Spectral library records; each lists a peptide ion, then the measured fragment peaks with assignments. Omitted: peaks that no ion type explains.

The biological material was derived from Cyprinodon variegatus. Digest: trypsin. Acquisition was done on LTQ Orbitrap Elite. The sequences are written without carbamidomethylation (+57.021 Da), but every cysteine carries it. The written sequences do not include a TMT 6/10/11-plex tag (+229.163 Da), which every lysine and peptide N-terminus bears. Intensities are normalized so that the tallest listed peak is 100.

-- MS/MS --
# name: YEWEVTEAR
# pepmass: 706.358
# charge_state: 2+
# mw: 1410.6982
102.054(11) [Imm-E] 112.087(9) [Imm-R-NH3] 136.076(12) [Imm-Y] 159.092(25) [Imm-W] 175.119(72) [y1]
229.129(26) [y2-NH3] 230.170(100) [intact tag] 246.156(79) [y2] 365.238(31) [a1] 375.198(7) [y3]
393.234(30) [b1] 459.219(5) [y4-NH3] 476.247(17) [y4] 494.281(15) [a2] 522.276(66) [b2]
575.314(23) [y5] 680.360(15) [a3] 704.354(9) [y6] 708.354(43) [b3] 809.404(29) [a4]
837.397(99) [b4] 890.437(35) [y7] 908.466(10) [a5] 936.467(25) [b5] 1019.484(27) [y8]
1037.506(6) [b6] 1411.708(44) [precursor]
Conf.: confident

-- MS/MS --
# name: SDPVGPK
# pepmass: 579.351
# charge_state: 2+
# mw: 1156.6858
230.170(81) [intact tag] 289.207(8) [a1] 317.202(12) [b1] 376.276(24) [y1] 414.218(5) [b2-H2O]
432.229(100) [b2] 473.329(33) [y2] 529.282(10) [b3] 530.350(56) [y3] 600.356(16) [a4]
628.350(22) [b4] 629.421(10) [y4] 685.369(12) [b5] 726.469(60) [y5] 1157.694(55) [precursor]
Conf.: confident

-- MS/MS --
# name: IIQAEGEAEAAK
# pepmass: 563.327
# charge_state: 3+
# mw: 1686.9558
101.071(7) [Imm-Q] 102.055(63) [Imm-E] 159.076(6) [internal EG-CO] 173.092(18) [internal AE-CO] 183.077(8) [internal AE-H2O]
187.071(29) [internal EG] 201.087(28) [internal AE] 230.170(65) [intact tag] 258.108(9) [internal AEG] 315.259(21) [a1]
343.254(47) [b1] 376.276(69) [y1] 447.313(64) [y2] 456.339(56) [b2] 518.350(59) [y3]
556.402(6) [a3] 584.397(100) [b3] 627.438(12) [a4] 647.393(31) [y4] 655.433(87) [b4]
718.431(17) [y5] 756.477(6) [a5] 784.476(49) [b5] 841.498(55) [b6] 942.543(16) [a7]
970.539(45) [b7] 1041.581(16) [b8]
Conf.: confident

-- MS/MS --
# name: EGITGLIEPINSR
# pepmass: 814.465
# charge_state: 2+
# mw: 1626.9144
112.087(12) [Imm-R-NH3] 158.093(21) [y1-NH3] 175.119(100) [y1] 230.170(97) [intact tag] 262.151(15) [y2]
272.160(13) [internal GIT] 325.187(14) [internal PIN] 331.218(23) [a1] 359.168(25) [y3-NH3] 359.212(39) [b1]
416.234(45) [b2] 501.323(38) [a3] 529.319(28) [b3] 569.304(29) [y5-NH3] 586.331(97) [y5]
630.367(16) [b4] 687.387(61) [b5] 715.369(12) [y6] 772.476(31) [a6] 800.472(83) [b6]
828.455(15) [y7] 913.556(36) [b7] 998.563(24) [y9] 1042.595(37) [b8] 1099.613(20) [y10]
1269.712(33) [y12] 1627.931(64) [precursor]
Conf.: confident

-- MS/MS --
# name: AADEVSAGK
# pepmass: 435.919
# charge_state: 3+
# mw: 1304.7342
102.055(8) [Imm-E] 230.170(37) [intact tag] 301.208(13) [b1] 372.244(16) [b2] 376.276(16) [y1]
415.289(9) [y2-H2O] 433.297(68) [y2] 487.271(100) [b3] 504.334(23) [y3] 588.320(32) [a4]
591.365(29) [y4] 616.314(77) [b4] 715.385(11) [b5] 784.405(10) [b6-H2O]
Conf.: confident